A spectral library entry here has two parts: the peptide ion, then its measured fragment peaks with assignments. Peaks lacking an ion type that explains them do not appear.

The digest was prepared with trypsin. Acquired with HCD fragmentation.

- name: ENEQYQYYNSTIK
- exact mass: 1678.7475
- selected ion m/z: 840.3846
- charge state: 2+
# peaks
(202.083 6) = int(NS)
(216.099 8) = a2
(226.083 54) = b2-H2O
(227.065 6) = b2-NH3
(240.098 18) = int(EQ-H2O)
(244.093 32) = b2
(258.109 22) = int(EQ)
(260.198 17) = y2
(264.135 7) = int(QY-CO)
(292.130 20) = int(QY)
(345.139 3) = a3
(354.142 7) = int(NEQ-H2O)
(355.126 50) = b3-H2O
(356.112 10) = b3-NH3
(361.245 10) = y3
(372.152 23) = int(NEQ)
(373.138 23) = b3
(403.164 15) = int(EQY-H2O)
(421.174 7) = int(EQY)
(448.278 24) = y4
(455.194 13) = int(YQY)
(483.184 28) = b4-H2O
(484.170 13) = b4-NH3
(499.754 4) = y8-H2O^2
(501.196 7) = b4
(562.324 35) = y5
(645.310 10) = y10-H2O^2
(646.253 14) = b5-H2O
(708.359 3) = y6-NH3
(725.386 59) = y6
(766.855 4) = y12-H2O^2
(888.449 100) = y7
(937.379 5) = b7-H2O
(998.491 9) = y8-H2O
(999.485 36) = y8-NH3
(1016.507 67) = y8
(1162.546 8) = y9-NH3
(1179.569 92) = y9
(1290.606 14) = y10-NH3
(1307.618 21) = y10
(1419.646 4) = y11-NH3
(1436.667 13) = y11
Probability: 99%